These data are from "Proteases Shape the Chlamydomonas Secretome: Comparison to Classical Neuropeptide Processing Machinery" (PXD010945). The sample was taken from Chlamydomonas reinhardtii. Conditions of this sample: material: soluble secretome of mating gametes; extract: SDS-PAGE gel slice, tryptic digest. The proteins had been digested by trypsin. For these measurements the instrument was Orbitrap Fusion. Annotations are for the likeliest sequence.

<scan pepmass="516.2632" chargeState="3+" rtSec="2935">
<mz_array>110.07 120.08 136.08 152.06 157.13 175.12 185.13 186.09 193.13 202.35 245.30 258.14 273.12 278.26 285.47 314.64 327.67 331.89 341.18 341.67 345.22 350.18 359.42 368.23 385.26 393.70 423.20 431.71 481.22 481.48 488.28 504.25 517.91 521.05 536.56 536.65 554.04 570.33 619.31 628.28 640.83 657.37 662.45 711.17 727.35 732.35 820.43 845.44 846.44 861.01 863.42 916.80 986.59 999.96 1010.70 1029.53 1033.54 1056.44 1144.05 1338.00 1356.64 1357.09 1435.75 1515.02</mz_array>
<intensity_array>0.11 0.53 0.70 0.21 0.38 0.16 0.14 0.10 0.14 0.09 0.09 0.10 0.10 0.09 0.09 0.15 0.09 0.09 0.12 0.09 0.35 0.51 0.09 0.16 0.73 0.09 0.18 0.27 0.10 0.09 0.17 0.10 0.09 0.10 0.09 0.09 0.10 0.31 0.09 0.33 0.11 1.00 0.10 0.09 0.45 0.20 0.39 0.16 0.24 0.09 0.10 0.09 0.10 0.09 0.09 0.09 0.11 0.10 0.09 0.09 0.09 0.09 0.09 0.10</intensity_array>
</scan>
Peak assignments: {"657.37": "y6", "385.26": "y3", "136.08": "Imm-Y", "120.08": "Imm-F", "727.35": "b6", "820.43": "y7", "628.28": "b5", "570.33": "y5", "368.23": "y3-NH3", "175.12": "y1", "314.64": "b5^2", "193.13": "y3^2", "1033.54": "y9", "640.83": "y11-H2O^2", "110.07": "Imm-H", "273.12": "internal-SGQ", "186.09": "internal-GQ", "481.22": "internal-TQHN"}
Sequences that fit: {"FTQHNVYSGQPLR": "99%"}
Modifications: none
Chemical formula: C69H103N21O20
Mass error: -0.7 ppm
Observed mass: 1545.768 Da
Order not fixed by the main ion series: F1-H4, G9-Q10, P11-L12